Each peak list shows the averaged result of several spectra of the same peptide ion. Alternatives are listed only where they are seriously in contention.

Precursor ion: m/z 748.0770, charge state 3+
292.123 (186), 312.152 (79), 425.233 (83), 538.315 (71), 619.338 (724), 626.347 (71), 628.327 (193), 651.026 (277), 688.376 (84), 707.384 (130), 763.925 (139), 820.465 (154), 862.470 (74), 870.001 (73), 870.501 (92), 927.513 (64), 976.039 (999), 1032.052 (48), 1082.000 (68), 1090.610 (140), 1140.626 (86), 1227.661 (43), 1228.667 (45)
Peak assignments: 976.039 is y17^2, 651.026 is y17^3, 292.123 is b2, 820.465 is y14^2, 1090.610 is y9, 763.925 is y13^2, 707.384 is y12^2, 870.501 is y15^2 13C, 425.233 is int(PDVI), 312.152 is int(PDV), 870.001 is y15^2, 538.315 is int(PDVII), 927.513 is y16^2, 1228.667 is y10 13C, 1227.661 is y10
Sequence: YQPDVIISVHPLMQHVPLR
Estimated confidence: probable
Elemental formula: C103H164N28O26S
Cleavages seen: 8 of 18
Residues whose order the peaks leave open: Y1-Q2, S8-V9, P11-R19

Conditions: This one is from Zea mays. Precursor fragmentation: CID.